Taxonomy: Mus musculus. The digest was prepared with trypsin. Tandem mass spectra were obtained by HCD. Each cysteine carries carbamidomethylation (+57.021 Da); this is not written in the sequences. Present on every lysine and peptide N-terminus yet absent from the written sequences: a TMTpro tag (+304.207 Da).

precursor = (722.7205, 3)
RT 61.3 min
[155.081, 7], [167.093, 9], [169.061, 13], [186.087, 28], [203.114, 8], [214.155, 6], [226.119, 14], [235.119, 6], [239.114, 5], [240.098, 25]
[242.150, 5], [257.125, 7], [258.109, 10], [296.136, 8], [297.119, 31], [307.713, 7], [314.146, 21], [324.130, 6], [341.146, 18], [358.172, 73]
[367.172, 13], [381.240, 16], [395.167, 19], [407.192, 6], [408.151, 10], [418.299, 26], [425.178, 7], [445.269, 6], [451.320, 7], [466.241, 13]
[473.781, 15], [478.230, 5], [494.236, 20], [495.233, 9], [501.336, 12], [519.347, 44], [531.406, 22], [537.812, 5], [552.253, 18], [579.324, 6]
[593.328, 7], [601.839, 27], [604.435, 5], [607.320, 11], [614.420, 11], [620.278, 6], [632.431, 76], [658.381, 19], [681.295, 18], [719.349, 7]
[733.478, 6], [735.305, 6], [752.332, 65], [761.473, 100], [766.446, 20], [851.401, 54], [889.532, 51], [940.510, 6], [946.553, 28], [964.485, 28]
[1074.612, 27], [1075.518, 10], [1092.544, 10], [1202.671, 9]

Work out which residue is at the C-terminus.
Residue: asparagine (N).

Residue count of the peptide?
Number of residues: 18.

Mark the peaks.
y4	358.172
y5 +H	495.233
y6 +G	552.253
y7 +E	681.295
y8 +A	752.332
y9 +V	851.401
y10 +L	964.485
y11 +Q	1092.544
b1 +L	418.299
b2 +T	519.347
b3 +L	632.431
b4 +E	761.473
b5 +Q	889.532
b6 +G	946.553
b7 +Q	1074.612
b8 +Q	1202.671
y2-18	186.087
y8-17	735.305
y11-17	1075.518
b2-18	501.336
b3-18	614.420
a3	604.435
a4	733.478
int PG	155.081
int QL-28	214.155
int PGA	226.119
int HP	235.119
int EQ-18	240.098
int QL	242.150
int QQ	257.125
int EQ	258.109
int QGQ	314.146
int EGH	324.130
int AEGH	395.167

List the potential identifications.
LTLEQGQQLVAEGHPGAN, probability 99%

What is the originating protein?
Spectrin beta chain (Sptbn2, Q68FG2), residues 699 to 716.

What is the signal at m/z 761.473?
The ion b4 accounts for m/z 761.473: the first 4 residues (LTLE), charge 1+.

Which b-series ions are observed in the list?
b1, b2, b3, b4, b5, b6, b7 and b8.

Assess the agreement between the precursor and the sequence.
By calculation the m/z is 722.7207, which means an error of -0.2 ppm.